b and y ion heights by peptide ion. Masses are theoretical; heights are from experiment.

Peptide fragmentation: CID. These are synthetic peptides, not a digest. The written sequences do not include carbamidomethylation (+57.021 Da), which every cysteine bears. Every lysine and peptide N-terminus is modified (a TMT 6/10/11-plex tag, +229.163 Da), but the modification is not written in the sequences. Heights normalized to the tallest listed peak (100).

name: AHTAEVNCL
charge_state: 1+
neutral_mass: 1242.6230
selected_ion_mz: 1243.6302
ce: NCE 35
ions:
  438.266: 14  # b2
  539.314: 17  # b3
  610.351: 24  # b4
  634.286: 1  # y5
  739.394: 100  # b5
  806.371: 1  # y7
  838.462: 82  # b6
  943.430: 36  # y8
  952.505: 57  # b7
  1112.536: 27  # b8

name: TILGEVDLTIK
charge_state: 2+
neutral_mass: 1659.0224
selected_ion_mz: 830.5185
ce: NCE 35
ions:
  331.218: 24  # b1
  376.276: 45  # y1
  444.302: 38  # b2
  489.360: 22  # y2
  557.386: 40  # b3
  590.407: 26  # y3
  614.407: 15  # b4
  665.413: 1  # y10 2+
  703.492: 100  # y4
  743.450: 56  # b5
  818.518: 29  # y5
  842.518: 19  # b6
  917.587: 32  # y6
  957.545: 89  # b7
  1046.630: 13  # y7
  1070.630: 23  # b8
  1103.651: 67  # y8
  1171.677: 18  # b9
  1216.735: 41  # y9
  1284.761: 7  # b10
  1329.819: 16  # y10

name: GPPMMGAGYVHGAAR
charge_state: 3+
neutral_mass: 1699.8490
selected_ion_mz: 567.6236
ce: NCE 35
ions:
  175.119: 6  # y1
  246.156: 4  # y2
  256.140: 19  # y5 2+
  287.192: 6  # b1
  305.675: 11  # y6 2+
  317.193: 6  # y3
  374.215: 49  # y4
  384.244: 9  # b2
  387.206: 11  # y7 2+
  415.717: 21  # y8 2+
  451.236: 17  # y9 2+
  479.746: 36  # y10 2+
  481.297: 13  # b3
  511.274: 100  # y5
  545.267: 26  # y11 2+
  610.342: 57  # y6
  612.338: 74  # b4
  659.313: 11  # y13 2+
  664.328: 36  # b11 2+
  692.839: 15  # b12 2+
  707.840: 15  # y14 2+
  728.357: 26  # b13 2+
  743.378: 26  # b5
  763.876: 28  # b14 2+
  773.405: 72  # y7
  800.400: 21  # b6
  830.427: 45  # y8
  871.437: 15  # b7
  901.464: 6  # y9
  928.458: 38  # b8
  958.485: 19  # y10
  1089.526: 4  # y11
  1091.521: 13  # b9
  1190.590: 11  # b10

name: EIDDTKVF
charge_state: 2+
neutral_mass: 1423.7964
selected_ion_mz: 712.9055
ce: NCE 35
ions:
  359.213: 21  # b1
  472.297: 11  # b2
  477.261: 3  # y6 2+
  533.803: 99  # y7 2+
  580.832: 41  # b6 2+
  587.324: 58  # b3
  622.413: 10  # y3
  630.366: 100  # b7 2+
  702.351: 54  # b4
  723.460: 54  # y4
  803.398: 5  # b5
  838.487: 47  # y5
  953.514: 15  # y6
  1066.598: 16  # y7

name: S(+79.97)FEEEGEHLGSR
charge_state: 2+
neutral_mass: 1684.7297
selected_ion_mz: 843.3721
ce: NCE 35
ions:
  262.151: 3  # y2
  319.172: 12  # y3
  378.193: 2  # y7 2+
  397.169: 12  # b1
  432.257: 16  # y4
  507.236: 4  # y9 2+
  544.237: 14  # b2
  569.315: 80  # y5
  571.757: 12  # y10 2+
  627.747: 47  # b8 2+
  645.291: 13  # y11 2+
  673.280: 26  # b3
  684.290: 10  # b9 2+
  698.358: 13  # y6
  712.800: 17  # b10 2+
  755.379: 99  # y7
  756.316: 41  # b11 2+
  802.322: 100  # b4
  884.422: 43  # y8
  931.365: 39  # b5
  988.386: 7  # b6
  1013.465: 49  # y9
  1117.429: 37  # b7
  1142.507: 19  # y10
  1254.488: 14  # b8
  1289.576: 41  # y11
  1367.572: 18  # b9
  1424.593: 5  # b10
  1511.625: 13  # b11

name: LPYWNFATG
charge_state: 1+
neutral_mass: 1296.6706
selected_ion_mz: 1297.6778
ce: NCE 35
ions:
  440.307: 2  # b2
  603.370: 21  # b3
  695.315: 3  # y6
  789.450: 35  # b4
  858.378: 1  # y7
  903.493: 64  # b5
  955.431: 69  # y8
  1050.561: 86  # b6
  1121.598: 100  # b7
  1222.646: 76  # b8

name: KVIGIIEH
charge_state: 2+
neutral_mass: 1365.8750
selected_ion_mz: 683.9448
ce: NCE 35
ions:
  285.119: 7  # y2
  341.200: 2  # y6 2+
  398.203: 5  # y3
  428.805: 7  # b4 2+
  485.347: 15  # b5 2+
  511.287: 4  # y4
  541.889: 25  # b6 2+
  568.309: 7  # y5
  587.428: 7  # b1
  606.410: 100  # b7 2+
  780.461: 2  # y7
  799.581: 6  # b3
  856.602: 3  # b4
  969.686: 11  # b5
  1082.770: 20  # b6
  1211.813: 24  # b7

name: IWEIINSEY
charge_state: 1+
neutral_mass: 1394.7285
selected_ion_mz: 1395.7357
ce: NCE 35
ions:
  529.334: 10  # b2
  658.376: 90  # b3
  738.367: 1  # y6
  771.460: 97  # b4
  884.544: 100  # b5
  998.587: 84  # b6
  1053.489: 6  # y8
  1085.619: 51  # b7
  1214.662: 100  # b8

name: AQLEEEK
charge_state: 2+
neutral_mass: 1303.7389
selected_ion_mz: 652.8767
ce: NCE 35
ions:
  301.207: 19  # b1
  376.276: 56  # y1
  429.266: 38  # b2
  502.777: 6  # y6 2+
  505.318: 44  # y2
  542.350: 24  # b3
  634.361: 100  # y3
  671.393: 47  # b4
  763.404: 36  # y4
  800.435: 39  # b5
  876.488: 26  # y5
  929.478: 40  # b6
  1004.546: 22  # y6

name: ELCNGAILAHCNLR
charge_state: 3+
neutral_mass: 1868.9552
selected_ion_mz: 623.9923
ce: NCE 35
ions:
  288.203: 2  # y2
  350.171: 22  # y5 2+
  359.213: 4  # b1
  385.690: 16  # y6 2+
  402.246: 100  # y3
  442.232: 14  # y7 2+
  472.297: 10  # b2
  498.774: 20  # y8 2+
  534.293: 3  # y9 2+
  562.277: 44  # y4
  562.803: 15  # y10 2+
  632.328: 11  # b3
  654.850: 10  # b10 2+
  699.336: 81  # y5
  734.866: 8  # b11 2+
  746.370: 6  # b4
  756.382: 5  # y13 2+
  770.373: 79  # y6
  791.887: 7  # b12 2+
  803.392: 21  # b5
  848.429: 17  # b13 2+
  874.429: 84  # b6
  883.457: 55  # y7
  987.513: 39  # b7
  996.541: 16  # y8
  1067.578: 2  # y9
  1100.597: 8  # b8
  1171.634: 10  # b9